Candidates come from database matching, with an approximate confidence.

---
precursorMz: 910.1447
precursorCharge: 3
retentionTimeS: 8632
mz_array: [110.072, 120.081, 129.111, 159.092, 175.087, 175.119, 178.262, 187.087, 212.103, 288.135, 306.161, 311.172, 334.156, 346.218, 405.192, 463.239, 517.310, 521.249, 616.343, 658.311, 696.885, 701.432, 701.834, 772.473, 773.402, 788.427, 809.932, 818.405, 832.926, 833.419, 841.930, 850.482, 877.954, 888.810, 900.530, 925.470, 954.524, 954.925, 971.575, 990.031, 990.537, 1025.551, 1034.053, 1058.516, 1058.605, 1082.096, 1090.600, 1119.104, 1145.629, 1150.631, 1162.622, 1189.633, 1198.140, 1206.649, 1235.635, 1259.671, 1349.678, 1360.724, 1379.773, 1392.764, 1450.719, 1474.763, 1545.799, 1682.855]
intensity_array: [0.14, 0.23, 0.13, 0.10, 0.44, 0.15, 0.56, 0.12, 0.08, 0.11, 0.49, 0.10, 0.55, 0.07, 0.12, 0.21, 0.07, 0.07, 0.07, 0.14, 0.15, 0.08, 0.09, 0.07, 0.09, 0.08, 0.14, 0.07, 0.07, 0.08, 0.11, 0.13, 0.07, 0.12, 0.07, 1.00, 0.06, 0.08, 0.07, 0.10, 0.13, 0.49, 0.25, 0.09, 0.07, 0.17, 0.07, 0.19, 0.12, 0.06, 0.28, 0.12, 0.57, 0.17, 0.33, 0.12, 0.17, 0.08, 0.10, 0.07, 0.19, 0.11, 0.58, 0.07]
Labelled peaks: 175.119 [y1 +R] | 521.249 [y4 +MNT] | 658.311 [y5 +H] | 925.470 [y8 +PAV] | 463.239 [y8 2+] | 1235.635 [y11 +PNV] | 1349.678 [y12 +N] | 1545.799 [y14 +PV] | 773.402 [y14 2+] | 1682.855 [y15 +H] | 841.930 [y15 2+] | 990.537 [y18 2+ +LIA] | 1034.053 [y19 2+ +S] | 1090.600 [y20 2+ +I] | 1119.104 [y21 2+ +G] | 1162.622 [y22 2+ +S] | 1198.140 [y23 2+ +A] | 334.156 [b2 +FW] | 405.192 [b3 +A] | 832.926 [y15-H2O 2+] | 833.419 [y15-NH3 2+] | 1189.633 [y23-NH3 2+] | 306.161 [a2] | 212.103 [NP internal] | 311.172 [PVN internal] | 110.072 [imm H] | 120.081 [imm F] | 159.092 [imm W]
Sequences that fit: {"FWASGISLIAHPVNPNVPAVHMNTR": "99%"}
Modified residues: none
Monoisotopic mass: 2727.4068 Da
Intensity explained: 58%
Bond coverage: 14 of 24
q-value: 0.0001
Protein: Oxygen-dependent coproporphyrinogen-III oxidase (hemF, Q2K5S3)
Position in protein: 111-135
Order not fixed by the main ion series: F1-W2, L8-A10, P12-V13, P15-V17, P18-V20, M22-T24

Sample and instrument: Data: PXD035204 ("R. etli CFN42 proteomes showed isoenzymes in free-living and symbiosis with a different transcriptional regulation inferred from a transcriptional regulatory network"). The sample material stems from Rhizobium etli CFN 42. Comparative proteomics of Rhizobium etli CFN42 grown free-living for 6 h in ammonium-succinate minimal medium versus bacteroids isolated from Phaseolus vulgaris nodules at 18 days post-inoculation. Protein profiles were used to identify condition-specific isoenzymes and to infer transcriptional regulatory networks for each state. Conditions of this sample: strain: CFN42; material: free-living cells; setting: free-living culture; time: 6 h growth; medium: minimal medium with ammonium chloride and succinate. The proteins were cleaved with trypsin. For these measurements the instrument was LTQ and fragmentation was done by HCD.